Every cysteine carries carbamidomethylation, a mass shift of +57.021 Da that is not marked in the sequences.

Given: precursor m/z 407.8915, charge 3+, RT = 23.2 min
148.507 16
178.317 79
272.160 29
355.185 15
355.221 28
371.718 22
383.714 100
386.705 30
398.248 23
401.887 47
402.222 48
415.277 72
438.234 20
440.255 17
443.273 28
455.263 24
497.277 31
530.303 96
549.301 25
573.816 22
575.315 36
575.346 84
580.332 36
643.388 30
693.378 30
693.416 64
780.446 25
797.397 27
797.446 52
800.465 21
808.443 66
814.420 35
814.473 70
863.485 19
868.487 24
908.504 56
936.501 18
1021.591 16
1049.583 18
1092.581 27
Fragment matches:
383.714	y7 2+
440.255	y8 2+
497.277	y9 2+
355.185	z3
693.378	z6
863.485	z8
868.487	c8
1092.581	c10
438.234	b4-H2O
401.887	parent-H2O 3+
402.222	parent-H2O 3+ isotope
Match: EVNLGQPIHSK
How sure: 99%
Molecular formula: C53H88N16O17
Explained intensity: 25%
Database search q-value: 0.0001
Precursor neutral mass: 1220.653 Da
Residues the ladder does not order: E1-V2, Q6-I8, H9-S10

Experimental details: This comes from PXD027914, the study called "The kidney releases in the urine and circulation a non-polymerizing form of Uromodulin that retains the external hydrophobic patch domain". Conditions of this sample: organism: Homo sapiens; method: Orbitrap Fusion Lumos, trypsin digest, EThcD. The peptides result from digestion with trypsin. Note that fragmentation was by EThcD.